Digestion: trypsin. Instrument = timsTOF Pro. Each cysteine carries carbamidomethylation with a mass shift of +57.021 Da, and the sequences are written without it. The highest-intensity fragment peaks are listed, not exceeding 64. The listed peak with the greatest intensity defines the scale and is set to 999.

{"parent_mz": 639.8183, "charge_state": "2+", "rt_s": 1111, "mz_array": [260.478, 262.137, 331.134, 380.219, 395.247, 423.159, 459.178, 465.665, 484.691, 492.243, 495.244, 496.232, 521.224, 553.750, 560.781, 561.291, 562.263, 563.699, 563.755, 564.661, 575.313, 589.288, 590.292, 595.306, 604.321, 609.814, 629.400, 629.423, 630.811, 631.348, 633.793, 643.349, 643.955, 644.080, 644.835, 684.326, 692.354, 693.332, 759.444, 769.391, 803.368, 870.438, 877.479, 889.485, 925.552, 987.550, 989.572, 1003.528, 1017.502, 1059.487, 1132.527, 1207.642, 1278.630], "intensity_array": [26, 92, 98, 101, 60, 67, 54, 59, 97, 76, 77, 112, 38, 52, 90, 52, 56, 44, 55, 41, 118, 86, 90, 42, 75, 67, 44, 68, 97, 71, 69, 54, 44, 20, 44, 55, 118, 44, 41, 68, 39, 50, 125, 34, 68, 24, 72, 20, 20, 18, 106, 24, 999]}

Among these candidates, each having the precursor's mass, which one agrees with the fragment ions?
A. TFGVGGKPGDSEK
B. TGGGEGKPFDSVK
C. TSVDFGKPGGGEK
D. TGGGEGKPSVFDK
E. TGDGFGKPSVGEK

D
The b and y ion matches total 2 for A, 8 for B, 2 for C, 11 for D and 3 for E.

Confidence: very high
What each peak is: 262.137 y2 | 459.178 b6 | 495.244 y9-NH3^2 | 560.781 y11^2 | 589.288 y12^2 | 595.306 y5 | 630.811 parent-H2O^2 | 684.326 b8 | 692.354 y6 | 870.438 b10 | 877.479 y8 | 1017.502 b11 | 1132.527 b12 | 1278.630 parent